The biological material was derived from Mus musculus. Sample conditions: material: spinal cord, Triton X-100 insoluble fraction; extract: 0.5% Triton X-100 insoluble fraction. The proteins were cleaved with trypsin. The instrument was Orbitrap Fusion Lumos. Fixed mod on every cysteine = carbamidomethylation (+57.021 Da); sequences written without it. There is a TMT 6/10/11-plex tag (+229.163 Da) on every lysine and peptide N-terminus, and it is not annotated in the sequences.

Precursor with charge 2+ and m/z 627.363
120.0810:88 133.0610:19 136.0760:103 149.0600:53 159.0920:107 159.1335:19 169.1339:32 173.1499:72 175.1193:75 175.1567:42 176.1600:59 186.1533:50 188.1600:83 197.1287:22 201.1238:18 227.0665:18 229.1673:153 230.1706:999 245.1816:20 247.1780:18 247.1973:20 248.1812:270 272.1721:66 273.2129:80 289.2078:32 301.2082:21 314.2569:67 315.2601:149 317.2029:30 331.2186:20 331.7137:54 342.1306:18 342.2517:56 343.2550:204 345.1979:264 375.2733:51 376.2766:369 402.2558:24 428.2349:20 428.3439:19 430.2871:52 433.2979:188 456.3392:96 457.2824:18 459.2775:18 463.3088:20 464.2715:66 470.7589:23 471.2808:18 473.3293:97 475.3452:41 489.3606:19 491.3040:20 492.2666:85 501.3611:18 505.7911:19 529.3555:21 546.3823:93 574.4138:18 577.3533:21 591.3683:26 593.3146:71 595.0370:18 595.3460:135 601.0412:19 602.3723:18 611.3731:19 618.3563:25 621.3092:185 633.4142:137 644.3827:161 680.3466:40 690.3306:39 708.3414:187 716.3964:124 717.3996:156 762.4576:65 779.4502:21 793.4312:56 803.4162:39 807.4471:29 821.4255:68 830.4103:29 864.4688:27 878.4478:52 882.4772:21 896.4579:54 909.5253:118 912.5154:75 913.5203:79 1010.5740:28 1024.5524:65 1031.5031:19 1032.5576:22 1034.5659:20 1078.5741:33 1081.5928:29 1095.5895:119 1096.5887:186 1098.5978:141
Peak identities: 120.0810 (imm(F)) | 230.1706 (tag ion) | 317.2029 (a1+) | 345.1979 (b1+) | 376.2766 (y1+) | 433.2979 (y2+) | 464.2715 (a2+) | 492.2666 (b2+) | 529.3555 (y3-NH3+) | 546.3823 (y3+) | 593.3146 (a3+) | 618.3563 (parent-H2O++) | 621.3092 (b3+) | 633.4142 (y4+) | 680.3466 (a4+) | 690.3306 (b4-H2O+) | 708.3414 (b4+) | 762.4576 (y5+) | 793.4312 (a5+) | 803.4162 (b5-H2O+) | 821.4255 (b5+) | 878.4478 (b6+) | 909.5253 (y6+)
First choice: DFESLGK - 0.99
Modified residues: only the fixed ones; Elemental formula: C51[13C]8H94N10[15N]2O17; Calculated monoisotopic mass: 1252.7069 Da; Bonds covered: 6 of 6; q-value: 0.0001; Protein: Calsyntenin-3 (Clstn3, Q99JH7); Protein positions: 557-563; Taxon: Mus musculus; Residues whose order the peaks leave open: none